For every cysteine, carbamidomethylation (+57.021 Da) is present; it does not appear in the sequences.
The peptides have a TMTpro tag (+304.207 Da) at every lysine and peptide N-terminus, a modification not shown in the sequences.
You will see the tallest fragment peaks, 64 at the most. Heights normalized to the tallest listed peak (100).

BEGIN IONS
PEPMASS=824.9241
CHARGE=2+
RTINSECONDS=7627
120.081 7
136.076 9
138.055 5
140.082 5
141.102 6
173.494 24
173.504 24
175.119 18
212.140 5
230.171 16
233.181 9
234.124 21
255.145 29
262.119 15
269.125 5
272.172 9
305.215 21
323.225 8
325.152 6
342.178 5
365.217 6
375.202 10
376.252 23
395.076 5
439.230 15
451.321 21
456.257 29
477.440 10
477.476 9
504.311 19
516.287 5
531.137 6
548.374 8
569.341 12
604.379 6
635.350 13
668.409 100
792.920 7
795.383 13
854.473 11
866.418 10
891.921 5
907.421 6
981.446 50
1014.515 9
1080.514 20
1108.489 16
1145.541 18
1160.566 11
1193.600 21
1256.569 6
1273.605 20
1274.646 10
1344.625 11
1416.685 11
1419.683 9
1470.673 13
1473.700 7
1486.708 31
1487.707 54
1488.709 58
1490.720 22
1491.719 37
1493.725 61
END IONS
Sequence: AQMCADVLPSPR
Certainty: very likely, 90%
Other contenders: -
Chemical formula: C63[13C]7H118N18[15N]2O21S2
Monoisotopic mass: 1647.8397 Da
Precursor error: -3.7 ppm
Matched intensity: 42%
From protein: DNA topoisomerase 2-alpha (Top2a, Q01320)
Protein positions: 1202-1213
Taxon: Mus musculus
Neutral mass: 1647.834 Da
Residues whose order the peaks leave open: P9-S10
Explained peaks: 175.12 = y1, 255.15 = y2-NH3, 272.17 = y2, 305.22 = cleaved tag, 342.18 = y3-NH3, 376.25 = b1, 439.23 = y4-NH3, 456.26 = y4, 504.31 = b2, 569.34 = y5, 635.35 = b3, 668.41 = y6, 795.38 = b4, 854.47 = y8, 866.42 = b5, 981.45 = b6, 1080.51 = b7, 1145.54 = y10, 1193.60 = b8, 1256.57 = y11-NH3, 1273.61 = y11

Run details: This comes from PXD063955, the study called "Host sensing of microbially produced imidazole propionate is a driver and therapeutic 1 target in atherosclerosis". The biological source of the sample is Mus musculus. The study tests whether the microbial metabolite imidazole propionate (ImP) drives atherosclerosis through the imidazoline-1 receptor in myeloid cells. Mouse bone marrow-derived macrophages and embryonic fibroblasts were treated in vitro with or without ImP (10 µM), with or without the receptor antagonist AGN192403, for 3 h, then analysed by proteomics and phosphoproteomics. Digestion: trypsin. The instrument in this experiment was Orbitrap Fusion; ions were fragmented by HCD.